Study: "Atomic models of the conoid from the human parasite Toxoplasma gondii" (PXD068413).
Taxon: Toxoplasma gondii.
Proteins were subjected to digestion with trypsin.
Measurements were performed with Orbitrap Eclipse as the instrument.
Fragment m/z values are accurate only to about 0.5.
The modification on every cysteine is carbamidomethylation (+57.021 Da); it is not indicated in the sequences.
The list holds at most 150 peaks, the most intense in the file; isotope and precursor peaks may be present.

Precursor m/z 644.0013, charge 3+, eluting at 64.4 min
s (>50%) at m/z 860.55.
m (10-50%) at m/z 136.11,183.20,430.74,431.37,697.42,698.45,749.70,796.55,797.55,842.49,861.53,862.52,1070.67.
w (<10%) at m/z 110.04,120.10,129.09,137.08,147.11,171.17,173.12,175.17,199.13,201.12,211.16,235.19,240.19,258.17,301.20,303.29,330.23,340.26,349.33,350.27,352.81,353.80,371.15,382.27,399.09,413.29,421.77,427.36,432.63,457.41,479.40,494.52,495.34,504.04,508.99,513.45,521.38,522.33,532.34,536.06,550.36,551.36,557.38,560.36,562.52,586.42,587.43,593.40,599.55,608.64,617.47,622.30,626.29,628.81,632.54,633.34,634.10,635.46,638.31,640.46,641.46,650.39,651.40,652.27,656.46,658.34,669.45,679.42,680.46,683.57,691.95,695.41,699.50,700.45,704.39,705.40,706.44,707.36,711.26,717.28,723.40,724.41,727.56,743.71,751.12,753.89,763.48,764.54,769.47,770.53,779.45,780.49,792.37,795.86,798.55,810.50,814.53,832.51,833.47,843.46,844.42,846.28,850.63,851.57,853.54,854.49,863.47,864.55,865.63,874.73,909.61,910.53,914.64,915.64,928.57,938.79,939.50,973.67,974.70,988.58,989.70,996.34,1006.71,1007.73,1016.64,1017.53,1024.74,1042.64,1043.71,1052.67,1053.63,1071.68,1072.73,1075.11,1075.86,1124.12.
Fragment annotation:
175.17 y1 +R
521.38 y4 +AM(ox)K
650.39 y5 +E
763.48 y6 +L
860.55 y7 +P
973.67 y8 +L
235.19 b2 +HP
550.36 b5 +LSD
697.42 b6 +F
814.53 b14^2
633.34 y5-NH3
330.23 b3-H2O
532.34 b5-H2O
679.42 b6-H2O
430.74 b7^2 or y7^2
842.49 b7-H2O or y7-H2O
1070.67 y9 or b9
120.10 Imm-F
136.11 Imm-Y
522.33 y4 13C
651.40 y5 13C
680.46 b6-H2O 13C
698.45 b6 13C
764.54 y6 13C
861.53 y7 13C
974.70 y8 13C
Best candidate: HPLSDFYPLPLEAM(ox)KR (99%)
Modified residues: oxidation on M14
Elemental formula: C89H136N22O24S
Bond coverage: 10 of 15
Order taken from the database: H1-P2, L3-D5, Y7-P8, A13-M14